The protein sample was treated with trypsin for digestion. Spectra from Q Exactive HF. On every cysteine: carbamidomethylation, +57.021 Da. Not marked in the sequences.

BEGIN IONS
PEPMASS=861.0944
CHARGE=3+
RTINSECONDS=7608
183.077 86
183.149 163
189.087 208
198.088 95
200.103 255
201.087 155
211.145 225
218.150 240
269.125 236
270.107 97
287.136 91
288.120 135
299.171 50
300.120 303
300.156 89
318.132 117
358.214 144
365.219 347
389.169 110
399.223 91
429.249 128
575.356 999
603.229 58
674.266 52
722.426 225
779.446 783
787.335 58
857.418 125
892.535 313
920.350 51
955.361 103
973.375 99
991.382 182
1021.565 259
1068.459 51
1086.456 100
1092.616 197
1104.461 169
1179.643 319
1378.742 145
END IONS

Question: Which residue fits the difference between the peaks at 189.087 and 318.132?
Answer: The match is glutamate (E): gap 129.045, residue mass 129.043.

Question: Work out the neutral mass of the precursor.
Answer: 2580.261 Da, i.e. (m/z − 1.00728) × 3.

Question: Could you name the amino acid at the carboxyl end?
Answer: It is lysine (K).

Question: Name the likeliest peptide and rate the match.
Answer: STEASDDVDALVAQSAEIGFPLFAK
Reliability: confident, 99%

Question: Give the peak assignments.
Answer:
183.077  EA-H2O internal
183.149  PL-CO internal
189.087  b2
200.103  AQ internal
201.087  EA internal
211.145  PL internal
218.150  y2
269.125  AQS-H2O internal
270.107  EAS-H2O internal
287.136  AQS internal
288.120  EAS internal
299.171  VAQ internal
300.120  b3-H2O
300.156  DAL internal
318.132  b3
358.214  FPL internal
365.219  y3
389.169  b4
399.223  VDAL internal
429.249  PLFA internal
575.356  y5
722.426  y6
779.446  y7
892.535  y8
920.350  b9
973.375  b10-H2O
991.382  b10
1021.565  y9
1086.456  b11-H2O
1092.616  y10
1104.461  b11
1179.643  y11
1378.742  y13

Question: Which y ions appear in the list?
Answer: y2, y3, y5, y6, y7, y8, y9, y10, y11 and y13.

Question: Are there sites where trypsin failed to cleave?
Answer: The peptide contains none.

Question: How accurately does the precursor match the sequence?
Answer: Since the calculated m/z is 861.0938, the error works out to +0.7 ppm.

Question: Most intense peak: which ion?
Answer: m/z 575.356 corresponds to y5, i.e. the last 5 residues (PLFAK), charge 1+.